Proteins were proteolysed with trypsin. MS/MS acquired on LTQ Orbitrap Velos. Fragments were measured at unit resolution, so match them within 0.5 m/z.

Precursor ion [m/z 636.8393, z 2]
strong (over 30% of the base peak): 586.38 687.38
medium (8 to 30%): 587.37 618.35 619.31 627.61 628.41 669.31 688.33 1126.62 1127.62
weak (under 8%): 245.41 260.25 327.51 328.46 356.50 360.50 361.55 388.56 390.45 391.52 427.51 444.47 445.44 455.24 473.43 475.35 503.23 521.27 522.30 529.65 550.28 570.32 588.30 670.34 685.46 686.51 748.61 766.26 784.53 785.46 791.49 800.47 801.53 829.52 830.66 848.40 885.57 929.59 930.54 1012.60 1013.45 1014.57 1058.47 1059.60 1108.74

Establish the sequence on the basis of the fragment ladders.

The precursor sits at m/z 636.8393 with charge 2+, so the neutral mass is 1271.664 Da.

y fragments, read from the C-terminus, starting with one water and one proton (19.018):
y2 260.25: +241.23 = a gap that may be K/Q + L/I (this step gives no order)
y? 586.38: +326.13 = possibly Y + Y
y? 685.46: +99.08 = V
y? 800.47: +115.01 = D
y? 929.59: +129.12 = E
y? 1058.47: +128.88 = E
Subtracting the last y ion from MH+: 214.20 = a gap that may be D + V, or L/I + T (this step gives no order)

We read the b series from the N-terminus, starting from a proton (1.007):
b? 588.30: +587.29 = residues left unassigned
b? 687.38: +99.08 = V
b? 885.57: +198.19 = a gap that may be P + T, or V + V (this step gives no order)
b? 1013.45: +127.88 = K/Q
b? 1126.62: +113.17 = L/I
Final b -> MH+ less water: 128.04 = K/Q

Putting the steps together: {214.20}EEDV{198.19}(K/Q)L(K/Q). This is not a full sequence. L stands for leucine or isoleucine, which have the same mass.

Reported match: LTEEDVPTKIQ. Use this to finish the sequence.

214.20 = LT (calculated 214.132)
198.19 = PT (calculated 198.100)
Calculated mass 1271.661 Da; observed 1271.664 Da.

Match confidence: 0.99
Peak assignments: {"y2": 260.25, "b4-H2O": 455.24, "b5-H2O": 570.32, "y5": 586.38, "y5 isotope": 587.37, "b5": 588.30, "precursor-H2O^2+": 627.61, "b6-H2O": 669.31, "y6": 685.46, "y6 isotope": 686.51, "b6": 687.38, "b6 isotope": 688.33, "y7": 800.47, "y7 isotope": 801.53, "b8": 885.57, "y8": 929.59, "y8 isotope": 930.54, "b9": 1013.45, "b9 isotope": 1014.57, "y9": 1058.47, "y9 isotope": 1059.60, "b10": 1126.62, "b10 isotope": 1127.62}